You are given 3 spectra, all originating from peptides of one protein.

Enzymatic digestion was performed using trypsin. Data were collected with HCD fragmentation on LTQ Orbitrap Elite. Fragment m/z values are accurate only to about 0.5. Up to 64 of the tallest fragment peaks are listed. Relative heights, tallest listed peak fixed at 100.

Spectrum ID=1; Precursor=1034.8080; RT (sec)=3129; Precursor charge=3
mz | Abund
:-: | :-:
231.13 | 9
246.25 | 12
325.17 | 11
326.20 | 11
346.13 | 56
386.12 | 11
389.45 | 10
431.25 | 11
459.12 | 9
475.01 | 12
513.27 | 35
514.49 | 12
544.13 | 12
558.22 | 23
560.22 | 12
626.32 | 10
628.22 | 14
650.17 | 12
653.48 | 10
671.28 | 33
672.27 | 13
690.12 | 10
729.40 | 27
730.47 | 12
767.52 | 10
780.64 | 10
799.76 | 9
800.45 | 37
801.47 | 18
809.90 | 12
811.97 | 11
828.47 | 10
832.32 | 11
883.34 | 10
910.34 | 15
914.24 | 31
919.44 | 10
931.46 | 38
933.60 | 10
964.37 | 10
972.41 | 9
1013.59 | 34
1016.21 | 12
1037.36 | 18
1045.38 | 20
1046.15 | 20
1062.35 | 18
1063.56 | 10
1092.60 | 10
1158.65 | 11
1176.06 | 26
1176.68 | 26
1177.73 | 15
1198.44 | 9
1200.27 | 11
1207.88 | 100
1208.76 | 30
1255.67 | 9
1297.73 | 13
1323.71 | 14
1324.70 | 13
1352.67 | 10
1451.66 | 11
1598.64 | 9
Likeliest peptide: DDDLTEPNITGGYLM[Oxidation]QFNMMATDGPLVK
Estimated confidence: 99%
Assignments: {"y2+": 246.25, "y5+": 513.27, "y6+": 628.22, "y7+": 729.40, "y8+": 800.45, "y9+": 931.46, "y10+": 1062.35, "y11+": 1176.68, "y12+": 1323.71, "y13+": 1451.66, "y14+": 1598.64, "y14++": 799.76, "y22++": 1207.88, "b2+": 231.13, "b3+": 346.13, "b4+": 459.12, "b5+": 560.22, "b9+": 1013.59, "b17++": 964.37, "b6-H2O+": 671.28, "b8-NH3+": 883.34, "y19++ or y10-NH3+": 1045.38, "b6-H2O+ isotope": 672.27, "y7+ isotope": 730.47, "y8+ isotope": 801.47, "y11+ isotope": 1177.73, "y12+ isotope": 1324.70}

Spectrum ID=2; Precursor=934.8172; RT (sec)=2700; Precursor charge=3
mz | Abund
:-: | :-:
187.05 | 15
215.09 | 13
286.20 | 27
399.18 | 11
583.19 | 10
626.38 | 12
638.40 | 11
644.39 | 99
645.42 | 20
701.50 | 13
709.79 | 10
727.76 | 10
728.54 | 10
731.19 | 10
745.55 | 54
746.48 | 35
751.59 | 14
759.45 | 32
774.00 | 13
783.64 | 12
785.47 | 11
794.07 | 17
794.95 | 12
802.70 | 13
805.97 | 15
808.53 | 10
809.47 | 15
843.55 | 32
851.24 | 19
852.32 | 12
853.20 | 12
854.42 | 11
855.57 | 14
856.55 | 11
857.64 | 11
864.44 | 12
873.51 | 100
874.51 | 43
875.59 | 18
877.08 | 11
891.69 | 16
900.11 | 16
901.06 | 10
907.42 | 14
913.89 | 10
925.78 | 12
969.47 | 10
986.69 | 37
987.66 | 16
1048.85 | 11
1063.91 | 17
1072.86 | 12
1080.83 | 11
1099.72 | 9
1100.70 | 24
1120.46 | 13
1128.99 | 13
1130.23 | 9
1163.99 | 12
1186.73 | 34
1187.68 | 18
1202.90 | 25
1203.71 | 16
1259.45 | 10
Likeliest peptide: DVAIM[Oxidation]LM[Oxidation]EPKNNEVSLLQTPTVATR
Estimated confidence: 99%
Assignments: {"y6+": 644.39, "y7+": 745.55, "y8+": 873.51, "y9+": 986.69, "y10+": 1099.72, "y11+": 1186.73, "y19++": 1072.86, "y21++": 1202.90, "y22++": 1259.45, "b2+": 215.09, "b3+": 286.20, "b4+": 399.18, "b13++": 759.45, "y6-H2O+": 626.38, "b15-H2O++": 843.55, "b16-H2O++": 900.11, "a2+": 187.05, "b20++ or y20++": 1128.99, "y6+ isotope": 645.42, "y8+ isotope": 874.51, "y9+ isotope": 987.66, "y11+ isotope": 1187.68}

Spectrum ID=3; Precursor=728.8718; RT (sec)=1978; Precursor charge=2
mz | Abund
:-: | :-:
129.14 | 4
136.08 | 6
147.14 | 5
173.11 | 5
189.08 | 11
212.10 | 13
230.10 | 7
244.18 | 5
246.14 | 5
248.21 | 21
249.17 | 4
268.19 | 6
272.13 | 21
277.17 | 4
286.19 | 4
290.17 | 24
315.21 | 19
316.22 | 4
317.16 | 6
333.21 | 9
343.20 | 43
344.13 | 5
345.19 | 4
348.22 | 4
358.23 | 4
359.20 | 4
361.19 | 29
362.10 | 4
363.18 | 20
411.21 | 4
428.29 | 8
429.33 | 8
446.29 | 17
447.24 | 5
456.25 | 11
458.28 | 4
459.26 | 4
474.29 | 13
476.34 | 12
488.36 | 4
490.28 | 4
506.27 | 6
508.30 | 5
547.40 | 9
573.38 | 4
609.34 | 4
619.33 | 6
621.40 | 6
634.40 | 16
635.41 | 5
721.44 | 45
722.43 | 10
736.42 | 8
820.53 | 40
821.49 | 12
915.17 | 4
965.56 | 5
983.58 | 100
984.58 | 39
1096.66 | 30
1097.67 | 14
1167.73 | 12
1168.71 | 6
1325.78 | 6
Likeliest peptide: MGTAIYVSSAIDTK
Estimated confidence: 99%
Assignments: {"y1+": 147.14, "y2+": 248.21, "y3+": 363.18, "y4+": 476.34, "y5+": 547.40, "y6+": 634.40, "y7+": 721.44, "y8+": 820.53, "y9+": 983.58, "y10+": 1096.66, "y11+": 1167.73, "y13+": 1325.78, "b2+": 189.08, "b3+": 290.17, "b4+": 361.19, "b5+": 474.29, "b7+": 736.42, "y1-H2O+": 129.14, "y4-H2O+": 458.28, "y4-NH3+": 459.26, "y9-H2O+": 965.56, "b3-H2O+": 272.13, "b4-H2O+": 343.20, "b5-H2O+": 456.25, "b6-H2O+": 619.33, "a4+": 333.21, "a5+": 446.29, "a6+": 609.34, "imm Y": 136.08, "b4+ isotope": 362.10, "y6+ isotope": 635.41, "y7+ isotope": 722.43, "y8+ isotope": 821.49, "y9+ isotope": 984.58, "y10+ isotope": 1097.67, "y11+ isotope": 1168.71}

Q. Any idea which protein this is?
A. cellulase (Ccel_1101, B8HZW0, Ruminiclostridium cellulolyticum).

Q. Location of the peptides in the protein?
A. MGTAIYVSSAIDTK (180-193), DVAIMLMEPKNNEVSLLQTPTVATR (215-239), DDDLTEPNITGGYLMQFNMMATDGPLVK (356-383).

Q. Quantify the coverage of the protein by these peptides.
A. 67 of 621 residues; coverage 11%.